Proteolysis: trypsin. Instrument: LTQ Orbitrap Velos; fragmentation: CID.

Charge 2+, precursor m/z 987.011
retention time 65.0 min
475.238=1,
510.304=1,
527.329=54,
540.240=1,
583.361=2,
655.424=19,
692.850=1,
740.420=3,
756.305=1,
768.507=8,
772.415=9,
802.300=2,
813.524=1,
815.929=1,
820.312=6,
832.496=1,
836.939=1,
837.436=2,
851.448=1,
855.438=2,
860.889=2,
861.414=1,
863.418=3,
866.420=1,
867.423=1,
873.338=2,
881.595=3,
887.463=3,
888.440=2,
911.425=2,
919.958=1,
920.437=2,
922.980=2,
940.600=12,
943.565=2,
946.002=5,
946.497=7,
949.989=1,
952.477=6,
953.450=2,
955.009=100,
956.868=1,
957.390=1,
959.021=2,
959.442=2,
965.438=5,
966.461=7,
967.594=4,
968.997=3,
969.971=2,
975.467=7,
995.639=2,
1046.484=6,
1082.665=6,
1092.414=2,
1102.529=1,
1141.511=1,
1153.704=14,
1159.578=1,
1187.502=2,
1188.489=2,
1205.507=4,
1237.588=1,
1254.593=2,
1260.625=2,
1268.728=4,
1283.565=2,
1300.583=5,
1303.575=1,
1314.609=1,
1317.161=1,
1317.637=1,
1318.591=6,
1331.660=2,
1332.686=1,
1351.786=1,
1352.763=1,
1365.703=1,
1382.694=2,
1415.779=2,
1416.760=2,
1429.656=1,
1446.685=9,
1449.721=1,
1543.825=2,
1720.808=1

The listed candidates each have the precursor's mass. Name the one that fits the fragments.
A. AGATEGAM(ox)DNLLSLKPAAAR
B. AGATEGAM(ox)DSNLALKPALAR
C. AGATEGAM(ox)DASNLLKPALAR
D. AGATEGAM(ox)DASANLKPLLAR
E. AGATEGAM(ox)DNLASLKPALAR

AGATEGAM(ox)DASNLLKPALAR, labeled C. Series b and y, matched ions: 9 for A, 15 for B, 18 for C, 11 for D and 15 for E.

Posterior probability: 0.99
Peak identities:
- 955.009: p-CH4SO²⁺
- 527.329: y5
- 655.424: y6
- 1153.704: y11
- 1446.685: b15
- 772.415: y15²⁺
- 768.507: y7
- 1318.591: b14
- 1082.665: y10
- 820.312: b9
- 1300.583: b14-H2O
- 1205.507: b13
- 1268.728: y12
- 881.595: y8
- 740.420: y15-CH4SO²⁺
- 887.463: y17²⁺
- 837.436: y16²⁺ isotope
- 1543.825: y15
- 1187.502: b13-H2O
- 1254.593: b14-CH4SO
- 995.639: y9
- 802.300: b9-H2O
- 922.980: y18²⁺
- 1382.694: b15-CH4SO
- 1092.414: b12
- 873.338: b10-H2O
- 1188.489: b13-NH3
- 1429.656: b15-NH3
- 836.939: y16²⁺
- 540.240: b7-H2O
- 1141.511: b13-CH4SO
- 510.304: y5-NH3